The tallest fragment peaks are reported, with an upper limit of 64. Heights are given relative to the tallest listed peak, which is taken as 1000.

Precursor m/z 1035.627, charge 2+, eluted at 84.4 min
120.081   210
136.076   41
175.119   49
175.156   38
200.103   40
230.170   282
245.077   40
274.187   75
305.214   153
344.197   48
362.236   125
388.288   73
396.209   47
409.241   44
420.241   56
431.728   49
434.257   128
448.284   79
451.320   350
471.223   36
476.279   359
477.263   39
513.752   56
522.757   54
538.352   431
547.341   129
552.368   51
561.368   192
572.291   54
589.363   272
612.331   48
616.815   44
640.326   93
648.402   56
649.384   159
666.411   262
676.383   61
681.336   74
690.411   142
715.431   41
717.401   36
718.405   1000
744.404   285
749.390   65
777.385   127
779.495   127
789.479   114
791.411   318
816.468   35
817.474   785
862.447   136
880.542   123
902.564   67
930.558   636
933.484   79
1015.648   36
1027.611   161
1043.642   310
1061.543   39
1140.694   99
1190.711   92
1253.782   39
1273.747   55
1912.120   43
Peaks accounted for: 451.320: y1 +K(+304.21) | 538.352: y2 +S | 666.411: y3 +Q | 779.495: y4 +I | 880.542: y5 +T | 1027.611: y6 +F | 1140.694: y7 +L | 1253.782: y8 +L | 362.236: b1 +(+304.21)-G | 476.279: b2 +N | 589.363: b3 +L | 718.405: b4 +E | 817.474: b5 +V | 930.558: b6 +L | 1043.642: b7 +L | 1190.711: b8 +F | 648.402: y3-H2O | 649.384: y3-NH3 | 789.479: y11-NH3++ | 1273.747: b9-H2O | 448.284: a2 | 561.368: a3 | 690.411: a4 | 902.564: a6 | 1015.648: a7 | 120.081: imm F | 305.214: intact tag
Best hit: (+304.21)-GNLEVLLFTIQSK(+304.21)
Chance of being right: 0.99
Not ruled out: none close
Elemental formula: C83[13C]14H162N18[15N]4O26 | Theoretical neutral mass: 2069.2382 Da | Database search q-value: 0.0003 | Neutral mass: 2069.239 Da | Order taken from the database: none

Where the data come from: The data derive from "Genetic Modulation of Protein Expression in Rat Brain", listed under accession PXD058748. The sample derives from Rattus norvegicus. The sample: material: whole brain. The proteins were cleaved with trypsin. Mass spectrometer: Orbitrap Fusion. Fragmentation method: HCD.